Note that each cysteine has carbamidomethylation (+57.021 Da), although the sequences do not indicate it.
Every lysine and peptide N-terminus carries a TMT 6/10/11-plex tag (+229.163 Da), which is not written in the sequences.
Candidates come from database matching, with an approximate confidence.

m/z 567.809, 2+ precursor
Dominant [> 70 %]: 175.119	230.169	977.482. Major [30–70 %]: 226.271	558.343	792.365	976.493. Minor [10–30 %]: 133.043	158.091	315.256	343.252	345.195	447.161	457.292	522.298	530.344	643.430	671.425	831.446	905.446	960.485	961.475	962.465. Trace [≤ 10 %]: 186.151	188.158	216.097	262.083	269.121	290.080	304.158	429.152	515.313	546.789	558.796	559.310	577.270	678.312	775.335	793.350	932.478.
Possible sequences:
* LNTLCER, 0.99
Mods: only the fixed ones
Molecular formula: C44[13C]4H84N13[15N]O15S
From protein: Retinoblastoma-associated protein (RB1, P06400)
Location: 662-668
Species: Homo sapiens
Order not shown by the fragments: none
Marked peaks:
  230.169 tag ion
  175.119 y(1)
  558.343 b(3)
  792.365 y(6)
  671.425 b(4)
  343.252 b(1)
  133.043 immonium C(cam)
  457.292 b(2)
  960.485 b(6)
  158.091 y(1)-NH3
  831.446 b(5)
  530.344 a(3)
  447.161 y(3)-NH3
  315.256 a(1)
  643.430 a(4)
  216.097 internal NT
  262.083 internal CE-CO
  558.796 prec-H2O^2+
  577.270 y(4)
  678.312 y(5)
  304.158 y(2)
  775.335 y(6)-NH3
  290.080 internal CE

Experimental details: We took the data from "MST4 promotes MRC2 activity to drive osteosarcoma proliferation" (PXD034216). Organism: Homo sapiens. Experimental condition: strain: SaOS-2; material: osteosarcoma cells; tmt mix: MST4 overexpression and empty vector control, three replicates each. The digesting enzyme was trypsin. For these measurements the instrument was Orbitrap Fusion and fragmentation was done by HCD.